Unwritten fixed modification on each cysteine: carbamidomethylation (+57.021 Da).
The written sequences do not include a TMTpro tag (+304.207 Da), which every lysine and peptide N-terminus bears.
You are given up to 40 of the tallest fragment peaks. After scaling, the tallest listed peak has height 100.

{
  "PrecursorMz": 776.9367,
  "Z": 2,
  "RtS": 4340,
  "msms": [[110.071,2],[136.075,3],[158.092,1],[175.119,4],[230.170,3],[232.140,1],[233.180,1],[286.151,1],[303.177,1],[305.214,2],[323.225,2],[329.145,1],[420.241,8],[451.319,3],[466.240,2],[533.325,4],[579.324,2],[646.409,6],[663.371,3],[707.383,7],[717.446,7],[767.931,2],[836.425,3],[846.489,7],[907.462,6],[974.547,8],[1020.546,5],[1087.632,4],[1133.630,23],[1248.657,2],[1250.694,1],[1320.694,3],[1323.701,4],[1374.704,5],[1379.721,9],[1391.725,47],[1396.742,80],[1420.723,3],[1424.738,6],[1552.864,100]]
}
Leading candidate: DLLAEQLYAGR
Confidence: 99%
Other possibilities: nothing close
Formula: C63[13C]7H114N16[15N]2O21 | Calculated monoisotopic mass: 1551.8581 Da | Error: +0.5 ppm | Explained intensity: 55% | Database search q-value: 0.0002 | From protein: Protein THEM6 (Them6, Q5XIE1)
Annotation: 175.119: y1 | 232.140: y2 | 303.177: y3 | 466.240: y4 | 579.324: y5 | 707.383: y6 | 836.425: y7 | 907.462: y8 | 1020.546: y9 | 1133.630: y10 | 420.241: b1 | 533.325: b2 | 646.409: b3 | 717.446: b4 | 846.489: b5 | 974.547: b6 | 1087.632: b7 | 1250.694: b8 | 158.092: y1-NH3 | 286.151: y3-NH3 | 767.931: precursor-H2O²⁺ | 1552.864: precursor | 329.145: int. AEQ | 136.075: imm(Y) | 305.214: whole tag

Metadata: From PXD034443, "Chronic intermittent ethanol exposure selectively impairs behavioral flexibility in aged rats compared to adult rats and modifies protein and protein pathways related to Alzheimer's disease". Organism: Rattus norvegicus. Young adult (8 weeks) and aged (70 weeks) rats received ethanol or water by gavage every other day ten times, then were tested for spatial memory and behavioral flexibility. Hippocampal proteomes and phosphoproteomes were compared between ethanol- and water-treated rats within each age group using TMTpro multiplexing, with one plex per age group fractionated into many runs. Proteolysis: trypsin. Spectrometer: Q Exactive HF.